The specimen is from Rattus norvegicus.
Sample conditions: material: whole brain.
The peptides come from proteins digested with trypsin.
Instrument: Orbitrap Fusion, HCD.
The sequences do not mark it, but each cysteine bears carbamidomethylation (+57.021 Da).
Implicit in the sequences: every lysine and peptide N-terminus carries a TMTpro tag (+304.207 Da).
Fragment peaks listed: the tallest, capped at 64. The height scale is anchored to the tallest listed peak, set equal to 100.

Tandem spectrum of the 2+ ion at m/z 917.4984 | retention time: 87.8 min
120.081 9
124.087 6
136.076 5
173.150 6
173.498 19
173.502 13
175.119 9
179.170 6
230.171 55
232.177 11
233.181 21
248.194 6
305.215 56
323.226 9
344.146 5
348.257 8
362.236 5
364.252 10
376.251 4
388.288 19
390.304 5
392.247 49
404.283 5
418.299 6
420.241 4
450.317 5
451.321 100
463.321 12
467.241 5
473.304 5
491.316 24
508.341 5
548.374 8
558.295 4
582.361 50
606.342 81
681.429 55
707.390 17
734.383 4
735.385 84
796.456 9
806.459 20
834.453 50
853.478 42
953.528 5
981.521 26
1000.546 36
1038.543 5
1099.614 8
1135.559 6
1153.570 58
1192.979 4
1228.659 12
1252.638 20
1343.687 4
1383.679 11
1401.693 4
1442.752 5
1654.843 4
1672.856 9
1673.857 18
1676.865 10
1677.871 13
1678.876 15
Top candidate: SVDEVFGDVMK (secure, 99%)
Modified residues: only the fixed ones; Precursor mass error: -0.9 ppm; Intensity explained: 72%; Cleavages seen: 10 of 10; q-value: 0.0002; Protein match: UMP-CMP kinase (Cmpk1, Q4KM73); Location: 180-190; Species: Rattus norvegicus
Assignments:
- imm(F), 120.081
- whole tag, 305.215
- VDE internal, 344.146
- a1, 364.252
- b1, 392.247
- y1, 451.321
- a2, 463.321
- b2-H2O, 473.304
- b2, 491.316
- y2, 582.361
- b3, 606.342
- y3, 681.429
- a4, 707.390
- b4, 735.385
- y4, 796.456
- a5, 806.459
- b5, 834.453
- y5, 853.478
- a6, 953.528
- b6, 981.521
- y6, 1000.546
- b7, 1038.543
- y7, 1099.614
- b8-H2O, 1135.559
- b8, 1153.570
- y8, 1228.659
- b9, 1252.638
- y9, 1343.687
- b10, 1383.679
- y10, 1442.752